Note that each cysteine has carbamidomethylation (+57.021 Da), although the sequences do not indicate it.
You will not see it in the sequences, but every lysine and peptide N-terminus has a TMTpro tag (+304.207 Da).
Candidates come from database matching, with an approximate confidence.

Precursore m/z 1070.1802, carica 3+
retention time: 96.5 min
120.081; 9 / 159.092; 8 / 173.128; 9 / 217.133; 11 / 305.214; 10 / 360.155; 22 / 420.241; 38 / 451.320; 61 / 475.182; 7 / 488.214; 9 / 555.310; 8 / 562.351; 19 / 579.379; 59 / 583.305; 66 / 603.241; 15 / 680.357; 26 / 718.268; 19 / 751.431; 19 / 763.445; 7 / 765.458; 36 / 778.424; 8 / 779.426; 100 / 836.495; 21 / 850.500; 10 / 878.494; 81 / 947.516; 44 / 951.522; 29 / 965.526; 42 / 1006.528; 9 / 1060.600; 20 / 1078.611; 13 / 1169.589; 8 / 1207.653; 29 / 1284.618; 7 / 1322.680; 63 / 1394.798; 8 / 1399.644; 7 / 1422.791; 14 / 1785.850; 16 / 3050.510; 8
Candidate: DYPVVSIEDPFDQDDW(diox)DAWQK, 90%
Mods: dioxidation on W16
Molecular formula: C133[13C]14H208N28[15N]4O48
Calculated monoisotopic mass: 3207.5170 Da
Error: +0.6 ppm
Observed mass: 3207.519 Da
Peaks accounted for: 120.081 is immonium F, 159.092 is immonium W, 305.214 is whole tag, 360.155 is int(DPF), 420.241 is b1, 451.320 is y1, 475.182 is int(DPFD), 488.214 is int(PFDQ), 555.310 is a2, 562.351 is y2-17, 579.379 is y2, 583.305 is b2, 603.241 is int(PFDQD), 680.357 is b3, 718.268 is int(PFDQDD), 751.431 is a4, 765.458 is y3, 779.426 is b4, 836.495 is y4, 850.500 is a5, 878.494 is b5, 947.516 is b6-18, 951.522 is y5, 965.526 is b6, 1060.600 is b7-18, 1078.611 is b7, 1169.589 is y6, 1207.653 is b8, 1284.618 is y7, 1322.680 is b9, 1399.644 is y8

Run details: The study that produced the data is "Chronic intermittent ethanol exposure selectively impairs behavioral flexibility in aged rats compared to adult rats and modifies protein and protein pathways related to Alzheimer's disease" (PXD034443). The sample material stems from Rattus norvegicus. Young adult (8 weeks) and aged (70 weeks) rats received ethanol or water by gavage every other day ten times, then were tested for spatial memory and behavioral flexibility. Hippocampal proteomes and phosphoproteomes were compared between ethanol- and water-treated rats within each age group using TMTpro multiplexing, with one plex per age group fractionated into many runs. Sample conditions: material: hippocampus; time: young adult (8 weeks old at start); tmt mix: ethanol gavage and water gavage rats; fraction: 15. The protein sample was treated with trypsin for digestion. For these measurements the instrument was Q Exactive HF.